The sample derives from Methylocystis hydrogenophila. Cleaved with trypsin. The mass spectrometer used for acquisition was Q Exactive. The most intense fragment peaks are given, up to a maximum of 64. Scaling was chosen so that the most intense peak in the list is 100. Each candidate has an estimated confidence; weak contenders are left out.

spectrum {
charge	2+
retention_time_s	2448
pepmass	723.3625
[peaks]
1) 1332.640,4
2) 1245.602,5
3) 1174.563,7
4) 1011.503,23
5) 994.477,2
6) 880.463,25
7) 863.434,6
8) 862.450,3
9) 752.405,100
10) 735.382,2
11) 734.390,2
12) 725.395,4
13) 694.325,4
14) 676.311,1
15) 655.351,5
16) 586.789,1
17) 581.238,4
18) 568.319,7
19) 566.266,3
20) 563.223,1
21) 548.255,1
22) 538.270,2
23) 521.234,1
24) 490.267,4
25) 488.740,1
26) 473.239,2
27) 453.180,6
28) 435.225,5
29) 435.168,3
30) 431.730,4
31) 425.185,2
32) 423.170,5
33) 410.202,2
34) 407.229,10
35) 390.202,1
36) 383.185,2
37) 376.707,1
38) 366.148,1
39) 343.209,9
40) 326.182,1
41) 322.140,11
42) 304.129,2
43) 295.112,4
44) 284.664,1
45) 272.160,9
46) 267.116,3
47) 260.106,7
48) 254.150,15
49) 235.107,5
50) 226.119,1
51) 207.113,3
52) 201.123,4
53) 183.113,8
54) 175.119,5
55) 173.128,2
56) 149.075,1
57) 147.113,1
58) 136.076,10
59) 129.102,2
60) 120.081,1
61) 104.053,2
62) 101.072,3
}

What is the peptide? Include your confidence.
ISAYMQPSPQPAR, very strong, 99%

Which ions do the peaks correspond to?
175.119 -> y1 | 343.209 -> y3 | 568.319 -> y5 | 655.351 -> y6 | 752.405 -> y7 | 376.707 -> y7++ | 880.463 -> y8 | 1011.503 -> y9 | 1174.563 -> y10 | 1245.602 -> y11 | 1332.640 -> y12 | 201.123 -> b2 | 272.160 -> b3 | 435.225 -> b4 | 566.266 -> b5 | 694.325 -> b6 | 326.182 -> y3-NH3 | 734.390 -> y7-H2O | 735.382 -> y7-NH3 | 862.450 -> y8-H2O | 863.434 -> y8-NH3 | 431.730 -> y8-H2O++ | 994.477 -> y9-NH3 | 183.113 -> b2-H2O | 254.150 -> b3-H2O | 548.255 -> b5-H2O | 676.311 -> b6-H2O | 173.128 -> a2 | 407.229 -> a4 | 538.270 -> a5 | 207.113 -> int AY-CO | 226.119 -> int QP | 235.107 -> int AY | 260.106 -> int MQ | 267.116 -> int YM-CO | 295.112 -> int YM | 304.129 -> int SAY-H2O | 322.140 -> int SAY | 366.148 -> int AYM | 410.202 -> int QPSP | 423.170 -> int YMQ | 453.180 -> int SAYM | 101.072 -> imm Q | 104.053 -> imm M | 136.076 -> imm Y